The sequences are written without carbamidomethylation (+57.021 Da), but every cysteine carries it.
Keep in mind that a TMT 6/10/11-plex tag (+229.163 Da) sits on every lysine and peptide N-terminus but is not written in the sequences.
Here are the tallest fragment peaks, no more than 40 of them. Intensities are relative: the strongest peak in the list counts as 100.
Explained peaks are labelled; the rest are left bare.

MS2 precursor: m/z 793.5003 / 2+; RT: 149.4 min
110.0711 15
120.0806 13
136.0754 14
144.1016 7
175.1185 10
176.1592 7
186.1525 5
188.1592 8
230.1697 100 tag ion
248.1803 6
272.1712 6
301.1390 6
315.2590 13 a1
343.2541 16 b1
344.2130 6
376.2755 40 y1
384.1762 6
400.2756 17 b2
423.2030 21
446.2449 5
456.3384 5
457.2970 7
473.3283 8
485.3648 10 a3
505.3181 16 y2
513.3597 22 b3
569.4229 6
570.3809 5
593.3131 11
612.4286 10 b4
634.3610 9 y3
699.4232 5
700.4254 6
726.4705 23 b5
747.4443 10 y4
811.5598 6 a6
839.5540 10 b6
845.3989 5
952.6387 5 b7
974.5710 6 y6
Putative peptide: LGLVNIIEEK
Confidence in the match: 99%
Could also be: none close
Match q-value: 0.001 | Precursor neutral mass: 1584.986 Da | Peptide ends: one end was not made by the enzyme | Residues whose order the peaks leave open: none

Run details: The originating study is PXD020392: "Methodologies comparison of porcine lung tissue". Organism(s): Sus scrofa domesticus. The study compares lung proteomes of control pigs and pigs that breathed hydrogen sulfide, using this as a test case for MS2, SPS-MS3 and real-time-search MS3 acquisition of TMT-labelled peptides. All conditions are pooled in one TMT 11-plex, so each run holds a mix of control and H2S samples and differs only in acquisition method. Experimental condition: material: lung tissue; tmt mix: control and hydrogen sulfide inhalation lung samples; fraction: fraction 4. For digestion, trypsin was used. Data were collected with HCD fragmentation on Orbitrap Fusion Lumos.